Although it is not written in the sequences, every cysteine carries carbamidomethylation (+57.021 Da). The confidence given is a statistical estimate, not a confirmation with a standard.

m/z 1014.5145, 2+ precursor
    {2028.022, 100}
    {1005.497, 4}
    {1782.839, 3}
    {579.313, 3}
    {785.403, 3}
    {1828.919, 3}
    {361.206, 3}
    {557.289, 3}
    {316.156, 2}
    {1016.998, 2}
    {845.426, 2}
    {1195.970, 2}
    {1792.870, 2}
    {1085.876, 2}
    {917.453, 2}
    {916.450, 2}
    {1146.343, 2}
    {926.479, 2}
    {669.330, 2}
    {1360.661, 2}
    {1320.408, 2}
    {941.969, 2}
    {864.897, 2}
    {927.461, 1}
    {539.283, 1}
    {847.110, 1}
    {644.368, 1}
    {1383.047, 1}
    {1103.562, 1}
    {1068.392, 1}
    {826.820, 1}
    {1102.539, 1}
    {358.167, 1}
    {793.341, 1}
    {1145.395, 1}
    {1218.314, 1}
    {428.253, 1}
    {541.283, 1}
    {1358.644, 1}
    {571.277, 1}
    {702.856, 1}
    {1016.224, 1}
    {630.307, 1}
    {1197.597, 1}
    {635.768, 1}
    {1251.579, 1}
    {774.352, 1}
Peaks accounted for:
361.206,y3 +DVK
579.313,y5 +FA
845.426,y7 +HE
916.450,y8 +A
1102.539,y9 +W
1358.644,y11 +QQ
428.253,b4
557.289,b5 +E
926.479,b8 +LQQ
1782.839,b15
539.283,b5-18
1005.497,precursor-18^2
2028.022,precursor
917.453,y8 isotope
Sequence: SIVQELQQWAHEFADVK 90%
Formula: C92H138N24O28 | Theoretical neutral mass: 2027.0112 Da | Error: +1.6 ppm | Explained intensity: 72% | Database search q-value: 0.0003 | From protein: E3 ubiquitin-protein ligase RNF213 (Rnf213, E9Q555) | Protein positions: 3145-3161 | Species: Mus musculus | Measured neutral mass: 2027.014 Da

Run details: The sample originates from Mus musculus. The study asks how loss of the transmembrane protein TMEM232 causes immotile, malformed sperm and male infertility in mice. Sperm from caudal epididymides of three Tmem232 knockout and three wild-type adult mice were compared by TMT-labelled quantitative proteomics. Sample conditions: material: sperm from caudal epididymis; time: 8 weeks old; multiplexed genotypes: Tmem232 knockout and wild type. Peptides were produced with trypsin as the protease. The instrument in this experiment was timsTOF Pro. The peak lists were processed by MaxQuant, which moves fragments of known charge to their 1+ m/z.